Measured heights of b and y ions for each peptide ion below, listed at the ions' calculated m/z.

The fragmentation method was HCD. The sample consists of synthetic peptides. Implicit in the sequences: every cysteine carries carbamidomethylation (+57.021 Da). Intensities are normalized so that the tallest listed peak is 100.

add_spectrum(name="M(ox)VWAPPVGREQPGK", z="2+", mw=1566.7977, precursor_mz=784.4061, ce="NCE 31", peakList=[(147.113,2,"y1"),(204.134,1,"y2"),(247.111,18,"b2"),(301.187,14,"y3"),(433.190,34,"b3"),(484.270,3,"y9++"),(504.228,24,"b4"),(532.796,36,"y10++"),(568.315,4,"y11++"),(661.354,7,"y12++"),(771.411,4,"y7"),(870.479,1,"y8"),(967.532,10,"y9"),(1064.585,100,"y10"),(1135.622,20,"y11"),(1267.625,6,"b11"),(1321.701,12,"y12")])

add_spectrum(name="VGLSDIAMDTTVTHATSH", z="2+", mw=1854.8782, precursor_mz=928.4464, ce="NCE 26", peakList=[(156.077,60,"y1"),(243.109,19,"y2"),(270.181,7,"b3"),(344.156,12,"y3"),(357.213,7,"b4"),(415.194,10,"y4"),(472.240,40,"b5"),(552.253,16,"y5"),(585.324,17,"b6"),(636.288,5,"y12++"),(653.300,37,"y6"),(656.361,18,"b7"),(692.830,11,"y13++"),(750.343,11,"y14++"),(752.369,19,"y7"),(787.402,11,"b8"),(793.859,28,"y15++"),(850.401,12,"y16++"),(850.912,6,"b17++"),(853.416,17,"y8"),(878.912,15,"y17++"),(902.429,12,"b9"),(954.464,34,"y9"),(1069.491,55,"y10"),(1200.531,71,"y11"),(1271.568,100,"y12"),(1384.653,18,"y13"),(1499.679,8,"y14"),(1512.736,4,"b15"),(1586.712,8,"y15"),(1700.816,6,"b17")])

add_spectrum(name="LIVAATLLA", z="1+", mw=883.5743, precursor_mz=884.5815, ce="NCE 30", peakList=[(227.175,78,"b2"),(326.244,74,"b3"),(397.281,67,"b4"),(468.318,52,"b5"),(569.366,100,"b6"),(682.450,28,"b7"),(795.534,20,"b8")])

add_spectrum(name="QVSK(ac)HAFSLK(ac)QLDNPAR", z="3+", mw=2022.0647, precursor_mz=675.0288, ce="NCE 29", peakList=[(175.119,20,"y1"),(228.134,7,"b2"),(246.156,4,"y2"),(343.209,31,"y3"),(407.214,6,"y7++"),(457.252,54,"y4"),(492.267,20,"y8++"),(572.279,74,"y5"),(605.833,4,"b10++"),(622.331,6,"b5"),(665.859,5,"y11++"),(685.363,83,"y6"),(813.421,100,"y7"),(898.476,23,"y15++"),(927.468,13,"b8"),(983.527,27,"y8"),(1040.552,47,"b9"),(1096.611,4,"y9"),(1183.643,6,"y10")])

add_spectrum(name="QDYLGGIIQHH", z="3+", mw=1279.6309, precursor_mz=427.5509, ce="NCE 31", peakList=[(156.077,66,"y1"),(211.101,2,"y3++"),(244.093,13,"b2"),(267.643,33,"y4++"),(293.136,49,"y2"),(324.185,12,"y5++"),(352.696,15,"y6++"),(381.206,60,"y7++"),(407.156,15,"b3"),(421.194,41,"y3"),(437.748,17,"y8++"),(519.280,2,"y9++"),(520.240,2,"b4"),(534.278,100,"y4"),(577.262,2,"b5"),(634.283,11,"b6"),(647.362,6,"y5"),(704.384,10,"y6"),(747.367,2,"b7"),(761.405,34,"y7"),(874.489,4,"y8")])

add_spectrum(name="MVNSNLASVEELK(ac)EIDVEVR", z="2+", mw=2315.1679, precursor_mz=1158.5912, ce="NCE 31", peakList=[(175.119,34,"y1"),(231.116,16,"b2"),(274.187,58,"y2"),(345.159,15,"b3"),(403.230,14,"y3"),(502.298,60,"y4"),(617.325,50,"y5"),(659.318,31,"b6"),(730.409,41,"y6"),(859.452,50,"y7"),(1029.557,61,"y8"),(1142.642,36,"y9"),(1271.684,34,"y10"),(1400.727,100,"y11"),(1499.795,34,"y12"),(1586.827,85,"y13"),(1657.864,84,"y14"),(1770.948,16,"y15")])

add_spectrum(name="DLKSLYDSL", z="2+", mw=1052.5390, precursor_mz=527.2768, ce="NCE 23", peakList=[(132.102,69,"y1"),(219.134,89,"y2"),(229.118,26,"b2"),(279.168,21,"b5++"),(334.161,16,"y3"),(418.213,11,"b7++"),(497.224,18,"y4"),(557.329,26,"b5"),(720.393,37,"b6"),(825.435,44,"y7"),(835.420,100,"b7"),(922.452,54,"b8")])

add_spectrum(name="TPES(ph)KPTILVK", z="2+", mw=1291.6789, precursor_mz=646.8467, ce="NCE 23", peakList=[(147.113,63,"y1"),(199.108,30,"b2"),(246.181,56,"y2"),(359.265,40,"y3"),(524.260,31,"b9++"),(547.797,26,"y9++"),(573.794,34,"b10++"),(596.323,100,"y10++"),(623.244,45,"b5"),(670.450,58,"y6"),(798.545,29,"y7"),(934.428,30,"b8"),(1047.512,40,"b9"),(1146.581,33,"b10")])

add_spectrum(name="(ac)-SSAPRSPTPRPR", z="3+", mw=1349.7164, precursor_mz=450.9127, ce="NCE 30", peakList=[(175.119,41,"y1"),(217.082,29,"b2"),(263.166,67,"y4++"),(272.172,41,"y2"),(288.119,21,"b3"),(362.217,16,"y6++"),(405.733,45,"y7++"),(483.783,5,"y8++"),(525.326,58,"y4"),(532.310,100,"y9++"),(540.283,27,"b10++"),(541.273,9,"b5"),(567.828,25,"y10++"),(588.810,18,"b11++"),(611.344,61,"y11++"),(628.305,19,"b6"),(723.426,4,"y6"),(810.458,4,"y7"),(826.405,13,"b8")])